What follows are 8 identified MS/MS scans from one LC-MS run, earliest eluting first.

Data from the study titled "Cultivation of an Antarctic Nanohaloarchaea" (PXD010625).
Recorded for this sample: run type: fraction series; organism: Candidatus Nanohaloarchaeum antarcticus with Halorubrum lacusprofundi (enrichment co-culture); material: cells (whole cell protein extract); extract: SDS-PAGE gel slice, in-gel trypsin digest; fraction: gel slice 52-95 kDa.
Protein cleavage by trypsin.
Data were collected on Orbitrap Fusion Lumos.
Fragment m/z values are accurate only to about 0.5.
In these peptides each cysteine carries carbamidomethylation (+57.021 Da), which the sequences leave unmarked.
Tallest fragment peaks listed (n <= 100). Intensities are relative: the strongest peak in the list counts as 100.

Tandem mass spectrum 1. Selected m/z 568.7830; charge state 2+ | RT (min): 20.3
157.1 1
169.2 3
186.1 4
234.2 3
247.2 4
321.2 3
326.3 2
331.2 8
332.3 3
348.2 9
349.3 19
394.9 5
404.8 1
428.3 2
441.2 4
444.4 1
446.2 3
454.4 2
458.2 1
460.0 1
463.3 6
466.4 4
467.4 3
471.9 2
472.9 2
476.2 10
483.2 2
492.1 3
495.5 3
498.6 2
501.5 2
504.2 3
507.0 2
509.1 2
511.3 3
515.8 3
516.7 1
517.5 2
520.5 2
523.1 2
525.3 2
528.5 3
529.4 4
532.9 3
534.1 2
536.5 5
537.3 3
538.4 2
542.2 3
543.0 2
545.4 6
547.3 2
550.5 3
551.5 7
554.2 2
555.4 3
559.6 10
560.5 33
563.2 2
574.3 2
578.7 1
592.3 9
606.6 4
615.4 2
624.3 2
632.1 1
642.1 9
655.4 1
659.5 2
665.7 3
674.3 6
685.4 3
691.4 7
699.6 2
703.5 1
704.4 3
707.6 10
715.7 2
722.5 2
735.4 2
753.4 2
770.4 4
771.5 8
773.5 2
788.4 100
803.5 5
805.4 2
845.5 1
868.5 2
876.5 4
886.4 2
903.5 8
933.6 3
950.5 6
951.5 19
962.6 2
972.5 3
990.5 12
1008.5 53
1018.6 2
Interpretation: KGYPVEDNSK [very high]
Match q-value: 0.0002; Neutral mass: 1135.551 Da
Ions assigned: 169.2 b2-NH3+; 186.1 b2+; 234.2 y2+; 321.2 a3+; 331.2 b3-H2O+ or y3-NH3+; 348.2 y3+; 349.3 b3+; 463.3 y4+; 476.2 y8++; 545.4 b5+; 559.6 p-H2O++; 574.3 y5-H2O+; 592.3 y5+; 691.4 y6+; 770.4 y7-H2O+; 771.5 b7-H2O+ or y7-NH3+; 788.4 y7+; 903.5 b8+; 933.6 y8-H2O+; 951.5 y8+; 972.5 b9-H2O+; 990.5 b9+; 1008.5 y9+

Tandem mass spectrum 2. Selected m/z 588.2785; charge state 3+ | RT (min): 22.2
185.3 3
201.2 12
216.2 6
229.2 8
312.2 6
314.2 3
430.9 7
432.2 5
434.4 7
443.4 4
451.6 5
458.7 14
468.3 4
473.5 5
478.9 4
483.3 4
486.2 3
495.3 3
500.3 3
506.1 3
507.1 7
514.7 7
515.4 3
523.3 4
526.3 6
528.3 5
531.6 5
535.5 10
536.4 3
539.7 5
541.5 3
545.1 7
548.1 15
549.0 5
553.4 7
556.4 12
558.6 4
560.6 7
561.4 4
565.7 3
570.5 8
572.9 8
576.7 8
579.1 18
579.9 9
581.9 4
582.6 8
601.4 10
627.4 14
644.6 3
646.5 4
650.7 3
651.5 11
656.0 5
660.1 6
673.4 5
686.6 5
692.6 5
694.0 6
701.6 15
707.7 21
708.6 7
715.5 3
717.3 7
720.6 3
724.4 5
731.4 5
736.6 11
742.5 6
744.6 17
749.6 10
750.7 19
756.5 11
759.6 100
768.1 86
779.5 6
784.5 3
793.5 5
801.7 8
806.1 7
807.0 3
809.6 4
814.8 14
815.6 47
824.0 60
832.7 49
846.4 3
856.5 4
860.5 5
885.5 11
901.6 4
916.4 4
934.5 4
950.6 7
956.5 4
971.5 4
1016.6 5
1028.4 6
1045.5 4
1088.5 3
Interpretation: VETDRVETDRVNTND [very high]
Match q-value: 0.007; Neutral mass: 1761.814 Da
Ions assigned: 201.2 a2+; 229.2 b2+; 458.7 y8-H2O++; 601.4 b10++ or b5+; 707.7 b12++; 749.6 b13-H2O++; 768.1 y13++; 815.6 b14++; 832.7 y14++; 934.5 y8+

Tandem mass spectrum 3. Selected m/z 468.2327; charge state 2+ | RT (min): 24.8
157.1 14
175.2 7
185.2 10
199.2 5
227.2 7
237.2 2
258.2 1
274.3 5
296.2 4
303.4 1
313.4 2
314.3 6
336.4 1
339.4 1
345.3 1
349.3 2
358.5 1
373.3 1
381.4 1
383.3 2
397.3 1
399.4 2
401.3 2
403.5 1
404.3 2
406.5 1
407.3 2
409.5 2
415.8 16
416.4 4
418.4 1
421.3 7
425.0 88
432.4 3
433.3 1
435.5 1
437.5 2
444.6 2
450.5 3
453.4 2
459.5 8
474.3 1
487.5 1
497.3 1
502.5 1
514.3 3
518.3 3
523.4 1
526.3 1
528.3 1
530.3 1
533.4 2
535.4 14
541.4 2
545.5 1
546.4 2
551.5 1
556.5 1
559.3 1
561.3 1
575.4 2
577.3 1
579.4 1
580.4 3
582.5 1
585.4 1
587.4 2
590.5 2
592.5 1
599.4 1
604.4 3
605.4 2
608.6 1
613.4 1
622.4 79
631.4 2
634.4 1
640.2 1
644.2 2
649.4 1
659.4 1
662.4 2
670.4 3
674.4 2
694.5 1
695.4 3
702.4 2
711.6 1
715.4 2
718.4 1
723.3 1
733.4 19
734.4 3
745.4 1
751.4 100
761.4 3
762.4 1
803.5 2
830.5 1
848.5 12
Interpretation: SPESNFVR [very high]
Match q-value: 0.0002; Neutral mass: 934.451 Da
Ions assigned: 157.1 a2+ or y1-H2O+; 175.2 y1+; 185.2 b2+; 274.3 y2+; 296.2 b3-H2O+; 314.3 b3+; 415.8 y7-H2O++; 421.3 y3+; 425.0 y7++; 459.5 p-H2O++; 518.3 y4-NH3+; 535.4 y4+; 604.4 y5-H2O+; 622.4 y5+; 733.4 a7+ or y6-H2O+; 751.4 y6+; 761.4 b7+; 762.4 b7+ iso1; 848.5 y7+

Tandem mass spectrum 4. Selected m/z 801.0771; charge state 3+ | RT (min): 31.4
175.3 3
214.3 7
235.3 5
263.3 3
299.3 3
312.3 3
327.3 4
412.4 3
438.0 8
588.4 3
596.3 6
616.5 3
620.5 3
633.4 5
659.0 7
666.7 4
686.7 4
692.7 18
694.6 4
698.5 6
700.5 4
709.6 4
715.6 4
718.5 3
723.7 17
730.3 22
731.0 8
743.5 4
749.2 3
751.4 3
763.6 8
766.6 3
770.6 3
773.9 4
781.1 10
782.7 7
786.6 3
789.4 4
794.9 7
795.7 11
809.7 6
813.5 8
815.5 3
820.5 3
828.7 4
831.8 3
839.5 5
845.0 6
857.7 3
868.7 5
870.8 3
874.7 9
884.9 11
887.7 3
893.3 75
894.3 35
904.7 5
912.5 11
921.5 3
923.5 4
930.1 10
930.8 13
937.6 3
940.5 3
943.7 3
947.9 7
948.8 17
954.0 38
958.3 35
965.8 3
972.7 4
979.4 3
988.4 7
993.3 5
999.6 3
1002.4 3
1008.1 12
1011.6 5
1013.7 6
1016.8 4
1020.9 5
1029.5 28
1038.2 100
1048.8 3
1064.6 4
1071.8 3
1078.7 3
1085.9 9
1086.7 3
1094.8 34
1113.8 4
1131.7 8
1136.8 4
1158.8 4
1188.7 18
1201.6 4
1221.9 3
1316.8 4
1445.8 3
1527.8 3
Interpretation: GGVICEPKDLTQNDLESLTRR [very high]
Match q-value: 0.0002; Neutral mass: 2400.209 Da
Ions assigned: 175.3 y1+; 327.3 b4+; 692.7 y17+++; 723.7 y12++; 730.3 y18+++; 781.1 y13++; 845.0 y14++; 874.7 y7+; 893.3 y15++; 958.3 y16++; 1038.2 y17++; 1094.8 y18++; 1445.8 y12+; 1527.8 b14+

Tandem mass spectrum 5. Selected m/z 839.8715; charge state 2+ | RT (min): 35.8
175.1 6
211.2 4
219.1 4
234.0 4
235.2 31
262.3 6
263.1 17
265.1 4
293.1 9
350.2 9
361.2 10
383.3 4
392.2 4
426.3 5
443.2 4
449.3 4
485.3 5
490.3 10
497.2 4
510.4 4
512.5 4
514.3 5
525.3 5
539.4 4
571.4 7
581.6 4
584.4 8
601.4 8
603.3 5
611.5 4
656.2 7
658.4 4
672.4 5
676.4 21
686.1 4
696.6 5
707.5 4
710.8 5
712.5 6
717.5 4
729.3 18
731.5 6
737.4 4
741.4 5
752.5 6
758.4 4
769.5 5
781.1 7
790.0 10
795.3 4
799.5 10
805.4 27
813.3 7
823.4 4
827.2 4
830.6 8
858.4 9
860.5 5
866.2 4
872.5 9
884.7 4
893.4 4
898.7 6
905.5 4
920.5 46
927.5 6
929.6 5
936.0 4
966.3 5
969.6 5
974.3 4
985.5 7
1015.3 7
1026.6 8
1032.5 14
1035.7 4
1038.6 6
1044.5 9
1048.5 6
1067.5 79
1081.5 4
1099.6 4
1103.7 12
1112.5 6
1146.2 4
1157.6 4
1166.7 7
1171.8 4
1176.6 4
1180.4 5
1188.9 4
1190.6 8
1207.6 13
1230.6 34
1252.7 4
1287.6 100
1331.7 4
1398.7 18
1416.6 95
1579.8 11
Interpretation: VYEGYFDEWESVR [very high]
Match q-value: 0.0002; Neutral mass: 1677.728 Da
Ions assigned: 175.1 y1+; 235.2 a2+; 263.1 b2+; 361.2 y3+; 392.2 b3+; 449.3 b4+; 490.3 y4+; 584.4 a5+; 658.4 y5-H2O+; 676.4 y5+; 741.4 b6-H2O+; 805.4 y6+; 920.5 y7+; 1067.5 y8+; 1230.6 y9+; 1287.6 y10+; 1398.7 y11-H2O+; 1416.6 y11+; 1579.8 y12+

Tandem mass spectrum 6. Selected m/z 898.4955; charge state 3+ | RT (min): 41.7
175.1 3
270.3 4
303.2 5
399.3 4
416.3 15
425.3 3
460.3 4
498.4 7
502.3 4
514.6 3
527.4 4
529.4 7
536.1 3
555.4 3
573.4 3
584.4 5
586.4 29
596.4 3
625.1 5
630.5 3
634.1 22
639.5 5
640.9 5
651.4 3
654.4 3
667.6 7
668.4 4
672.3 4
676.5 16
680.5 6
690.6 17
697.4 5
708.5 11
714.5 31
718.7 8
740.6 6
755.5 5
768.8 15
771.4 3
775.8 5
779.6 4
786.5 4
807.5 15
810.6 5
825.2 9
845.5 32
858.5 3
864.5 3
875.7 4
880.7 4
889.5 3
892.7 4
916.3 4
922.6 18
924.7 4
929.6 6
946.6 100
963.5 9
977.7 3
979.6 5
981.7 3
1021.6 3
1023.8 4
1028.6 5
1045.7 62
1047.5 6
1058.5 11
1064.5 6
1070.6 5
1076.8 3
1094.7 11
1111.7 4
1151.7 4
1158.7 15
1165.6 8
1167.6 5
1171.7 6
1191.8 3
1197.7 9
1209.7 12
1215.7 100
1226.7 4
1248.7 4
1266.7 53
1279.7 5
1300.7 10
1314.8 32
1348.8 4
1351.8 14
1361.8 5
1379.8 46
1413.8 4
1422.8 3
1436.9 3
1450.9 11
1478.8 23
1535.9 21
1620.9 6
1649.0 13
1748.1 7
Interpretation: IERVPIVDGDDGLVGLVTMQGILQR [very high]
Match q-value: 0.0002; Neutral mass: 2692.465 Da
Ions assigned: 175.1 y1+; 303.2 y2+; 416.3 y3+; 498.4 b4+; 529.4 y4+; 586.4 y5+; 634.1 b12++; 680.5 a6+; 690.6 b13++ or b6-H2O+; 697.4 y6-NH3+; 708.5 b6+; 714.5 y6+; 768.8 b15++; 807.5 b7+; 825.2 b16++; 845.5 y7+; 922.6 b8+; 929.6 y8-NH3+; 946.6 y8+; 979.6 b9+; 1028.6 y9-NH3+; 1045.7 y9+; 1094.7 b10+; 1158.7 y10+; 1197.7 y11-H2O+; 1209.7 b11+; 1215.7 y11+; 1248.7 b12-H2O+; 1266.7 b12+; 1314.8 y12+; 1351.8 a13+; 1379.8 b13+; 1450.9 a14+; 1478.8 b14+; 1535.9 b15+; 1649.0 b16+; 1748.1 b17+

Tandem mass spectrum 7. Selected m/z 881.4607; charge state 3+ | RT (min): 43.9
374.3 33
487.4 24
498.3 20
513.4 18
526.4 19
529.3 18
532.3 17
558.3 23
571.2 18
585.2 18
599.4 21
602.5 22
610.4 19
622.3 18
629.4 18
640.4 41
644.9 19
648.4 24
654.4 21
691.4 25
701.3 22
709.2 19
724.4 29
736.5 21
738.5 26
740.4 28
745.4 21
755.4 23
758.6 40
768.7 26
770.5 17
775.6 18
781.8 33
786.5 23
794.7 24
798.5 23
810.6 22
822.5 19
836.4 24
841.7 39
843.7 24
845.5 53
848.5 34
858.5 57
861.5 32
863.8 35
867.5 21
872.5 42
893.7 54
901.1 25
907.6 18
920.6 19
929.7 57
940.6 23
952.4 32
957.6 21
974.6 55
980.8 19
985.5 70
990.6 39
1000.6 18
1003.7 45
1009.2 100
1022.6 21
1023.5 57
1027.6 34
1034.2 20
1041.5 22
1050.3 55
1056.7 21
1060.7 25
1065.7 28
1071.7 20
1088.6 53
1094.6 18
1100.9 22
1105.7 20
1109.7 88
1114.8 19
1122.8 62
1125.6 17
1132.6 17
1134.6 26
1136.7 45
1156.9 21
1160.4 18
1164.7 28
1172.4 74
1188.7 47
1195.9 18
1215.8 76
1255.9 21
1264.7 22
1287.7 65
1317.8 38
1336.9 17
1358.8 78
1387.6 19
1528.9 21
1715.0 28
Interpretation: EGLPFELAAGEGIAAELESGVADLKR [very high]
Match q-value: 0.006; Neutral mass: 2641.360 Da
Ions assigned: 513.4 y4-H2O+; 526.4 b5-H2O+; 602.5 y5+; 701.3 y6+; 736.5 y14++; 758.6 y7+; 781.8 y23+++; 786.5 b7+; 845.5 y8+; 893.7 y18++; 957.6 y9-NH3+ or a10+; 974.6 y9+; 985.5 b10+ or y20++; 1050.3 y21++; 1056.7 b22++; 1172.4 y23++; 1287.7 y12+; 1358.8 y13+; 1528.9 y15+; 1715.0 y17+

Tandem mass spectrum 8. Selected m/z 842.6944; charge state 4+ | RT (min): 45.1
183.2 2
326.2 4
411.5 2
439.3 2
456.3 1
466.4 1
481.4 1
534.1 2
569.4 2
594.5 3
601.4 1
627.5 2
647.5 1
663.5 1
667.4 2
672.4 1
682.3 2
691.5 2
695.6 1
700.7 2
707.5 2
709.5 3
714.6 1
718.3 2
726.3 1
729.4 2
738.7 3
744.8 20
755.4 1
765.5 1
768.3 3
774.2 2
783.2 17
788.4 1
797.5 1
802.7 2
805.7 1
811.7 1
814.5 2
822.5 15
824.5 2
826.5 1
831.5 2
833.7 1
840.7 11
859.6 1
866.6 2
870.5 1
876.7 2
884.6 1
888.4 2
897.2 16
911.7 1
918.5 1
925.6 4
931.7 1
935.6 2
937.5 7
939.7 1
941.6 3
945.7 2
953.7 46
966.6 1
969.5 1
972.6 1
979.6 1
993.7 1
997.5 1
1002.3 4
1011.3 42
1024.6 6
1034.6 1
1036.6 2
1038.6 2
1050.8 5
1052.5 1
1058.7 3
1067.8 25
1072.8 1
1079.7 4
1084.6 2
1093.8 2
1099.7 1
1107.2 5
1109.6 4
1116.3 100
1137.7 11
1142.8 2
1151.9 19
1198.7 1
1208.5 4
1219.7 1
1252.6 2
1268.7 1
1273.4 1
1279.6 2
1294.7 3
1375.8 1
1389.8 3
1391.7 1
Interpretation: LPGVVQLDMLAPLDLLDERGLGDATREQYGL [very high]
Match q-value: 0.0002; Neutral mass: 3366.748 Da
Ions assigned: 594.5 b6+; 707.5 b7+; 718.3 y13++; 744.8 y20+++; 783.2 y14++; 822.5 b8+; 840.7 y15++; 866.6 y7+; 897.2 y16++; 935.6 b9-H2O+; 937.5 y8+; 953.7 y17++ or b9+; 1011.3 y18++; 1038.6 a10+; 1058.7 y19-H2O++; 1067.8 y19++; 1107.2 y20-H2O++; 1109.6 y10+; 1116.3 y20++; 1137.7 b11+; 1142.8 y21-H2O++; 1151.9 y21++; 1208.5 y22++